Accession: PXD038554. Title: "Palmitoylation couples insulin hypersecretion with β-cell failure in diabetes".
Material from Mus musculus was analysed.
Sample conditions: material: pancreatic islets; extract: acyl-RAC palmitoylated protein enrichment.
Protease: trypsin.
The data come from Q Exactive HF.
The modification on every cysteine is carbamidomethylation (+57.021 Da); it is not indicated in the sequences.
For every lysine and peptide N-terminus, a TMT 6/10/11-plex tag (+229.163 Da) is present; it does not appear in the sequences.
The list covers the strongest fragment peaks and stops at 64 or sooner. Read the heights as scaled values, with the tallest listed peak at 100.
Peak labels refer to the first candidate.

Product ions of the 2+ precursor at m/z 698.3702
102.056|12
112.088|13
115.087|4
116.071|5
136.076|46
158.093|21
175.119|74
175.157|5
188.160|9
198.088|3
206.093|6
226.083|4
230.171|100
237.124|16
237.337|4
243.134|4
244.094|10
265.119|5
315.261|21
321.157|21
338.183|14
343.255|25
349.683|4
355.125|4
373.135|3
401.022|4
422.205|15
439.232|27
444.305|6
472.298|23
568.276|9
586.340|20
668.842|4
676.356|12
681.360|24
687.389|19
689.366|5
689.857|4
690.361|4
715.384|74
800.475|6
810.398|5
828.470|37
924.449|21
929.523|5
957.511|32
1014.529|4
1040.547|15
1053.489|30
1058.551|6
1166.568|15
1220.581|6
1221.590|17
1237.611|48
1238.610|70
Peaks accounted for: 175.119: y1 +R, 568.276: y4 +YTE, 681.360: y5 +I, 810.398: y6 +E, 924.449: y7 +N, 1053.489: y8 +E, 343.255: b1 +I, 472.298: b2 +E, 586.340: b3 +N, 715.384: b4 +E, 828.470: b5 +I, 158.093: y1-NH3, 315.261: a1, 444.305: a2, 687.389: a4, 800.475: a5, 689.366: precursor-H2O++, 689.857: precursor-NH3++, 226.083: internal-EN-H2O, 237.124: internal-YT-CO, 243.134: internal-EI, 244.094: internal-EN, 265.119: internal-YT, 355.125: internal-ENE-H2O, 373.135: internal-ENE, 102.056: Imm-E, 112.088: Imm-R-NH3, 136.076: Imm-Y, 230.171: tag ion, 690.361: precursor-NH3++ isotope
Match: IENEIYTER (0.35); IENIEYTER (0.35)
Two adjacent residues could be the other way round.
Observed mass: 1394.726 Da